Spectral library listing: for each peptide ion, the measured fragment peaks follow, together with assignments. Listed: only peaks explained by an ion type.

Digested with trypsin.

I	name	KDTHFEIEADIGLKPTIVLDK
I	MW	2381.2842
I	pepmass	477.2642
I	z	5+
moz 171.113; abundance 85; id int(IG) / moz 181.097; abundance 91; id int(PT-H2O) / moz 185.165; abundance 112; id int(IV-CO)
moz 187.071; abundance 71; id int(AD) / moz 187.145; abundance 66; id int(TI-CO) / moz 197.129; abundance 53; id int(TI-H2O)
moz 199.108; abundance 113; id int(PT) / moz 201.123; abundance 258; id int(DI-CO) / moz 213.160; abundance 61; id int(IV)
moz 215.139; abundance 194; id int(TI) / moz 226.118; abundance 112; id b2-H2O+ / moz 229.118; abundance 69; id int(DI)
moz 243.134; abundance 106; id int(EI) / moz 244.129; abundance 72; id b2+ / moz 262.139; abundance 942; id y2+
moz 277.118; abundance 67; id int(FE) / moz 294.181; abundance 181; id int(PTI-H2O) / moz 298.103; abundance 97; id int(EAD-H2O)
moz 312.191; abundance 253; id int(PTI) / moz 314.172; abundance 69; id int(IEA) / moz 316.115; abundance 60; id int(EAD)
moz 327.200; abundance 64; id int(KPT) / moz 375.223; abundance 999; id y3+ / moz 411.259; abundance 112; id int(PTIV)
moz 429.198; abundance 72; id int(IEAD) / moz 440.285; abundance 61; id int(LKPT) / moz 474.293; abundance 806; id y4+
moz 482.235; abundance 244; id b4+ / moz 629.305; abundance 190; id b5+ / moz 740.339; abundance 62; id b6-H2O+
moz 758.351; abundance 465; id b6+ / moz 767.468; abundance 71; id y7-H2O+ / moz 785.476; abundance 945; id y7+
moz 871.425; abundance 202; id b7+ / moz 913.570; abundance 64; id y8+ / moz 1000.482; abundance 96; id b8+
moz 1186.533; abundance 81; id b10+ / moz 1187.529; abundance 99; id b10+ isotope
END
How sure: secure, 99%

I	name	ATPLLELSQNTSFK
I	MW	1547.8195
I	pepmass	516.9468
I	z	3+
moz 120.080; abundance 496; id Imm-F / moz 129.102; abundance 999; id y1-H2O+ / moz 130.086; abundance 84; id y1-NH3+
moz 145.097; abundance 532; id a2+ / moz 147.113; abundance 177; id y1+ / moz 173.092; abundance 468; id b2+
moz 294.182; abundance 146; id y2+ / moz 324.228; abundance 174; id int(PLL) / moz 381.215; abundance 131; id y3+
moz 453.270; abundance 261; id int(PLLE) / moz 596.302; abundance 227; id y5+ / moz 707.344; abundance 215; id y6-NH3+
moz 724.362; abundance 200; id y6+ / moz 811.390; abundance 230; id y7+
END
How sure: secure, 99%

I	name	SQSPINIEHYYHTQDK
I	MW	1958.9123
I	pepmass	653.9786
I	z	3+
moz 136.075; abundance 47; id Imm-Y / moz 147.113; abundance 72; id y1+ / moz 157.097; abundance 115; id int(SP-CO)
moz 183.149; abundance 187; id int(PI-CO) / moz 185.092; abundance 88; id int(SP) / moz 188.103; abundance 51; id a2+
moz 198.087; abundance 28; id b2-H2O+ / moz 199.071; abundance 286; id b2-NH3+ / moz 200.140; abundance 64; id int(IN-CO)
moz 211.144; abundance 69; id int(PI) / moz 216.098; abundance 999; id b2+ / moz 228.134; abundance 84; id int(IN)
moz 262.139; abundance 129; id y2+ / moz 267.110; abundance 21; id int(EH) / moz 280.166; abundance 141; id int(SPI-H2O)
moz 285.118; abundance 22; id b3-H2O+ / moz 286.104; abundance 67; id b3-NH3+ / moz 298.176; abundance 56; id int(SPI)
moz 301.129; abundance 25; id int(HY) / moz 303.130; abundance 216; id b3+ / moz 325.187; abundance 246; id int(PIN)
moz 345.140; abundance 27; id int(TQD) / moz 372.188; abundance 69; id y3-H2O+ / moz 373.172; abundance 70; id y3-NH3+
moz 390.198; abundance 68; id y3+ / moz 412.218; abundance 112; id int(SPIN) / moz 438.272; abundance 57; id int(PINI)
moz 464.191; abundance 52; id int(HYY) / moz 491.247; abundance 225; id y4+ / moz 567.311; abundance 27; id int(PINIE)
moz 628.305; abundance 197; id y5+ / moz 791.364; abundance 179; id y6+ / moz 829.400; abundance 55; id y13++
moz 872.920; abundance 60; id y14++ / moz 936.411; abundance 50; id y7-H2O+ / moz 954.434; abundance 226; id y7+
moz 1073.485; abundance 23; id y8-H2O+ / moz 1091.486; abundance 196; id y8+ / moz 1202.527; abundance 69; id y9-H2O+
moz 1220.537; abundance 179; id y9+ / moz 1333.615; abundance 74; id y10+ / moz 1447.653; abundance 103; id y11+
END
How sure: secure, 99%